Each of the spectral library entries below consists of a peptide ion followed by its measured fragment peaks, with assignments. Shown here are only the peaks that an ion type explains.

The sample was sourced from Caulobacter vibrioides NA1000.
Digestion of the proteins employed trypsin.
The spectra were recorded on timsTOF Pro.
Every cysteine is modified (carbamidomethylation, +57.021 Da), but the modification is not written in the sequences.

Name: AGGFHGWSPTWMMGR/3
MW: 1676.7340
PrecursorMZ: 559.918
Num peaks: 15
363.182 45 y3
382.172 7 y6-H2O 2+
439.702 8 y7 2+
470.207 15 b5
494.223 61 y4
527.232 22 b6
553.914 25 p-H2O 3+
673.297 10 y11 2+
680.299 100 y5
713.309 8 b7
781.340 48 y6
800.349 26 b8
878.394 12 y7
980.429 9 b10-H2O
998.449 10 b10
Estimated confidence: almost certain, 99%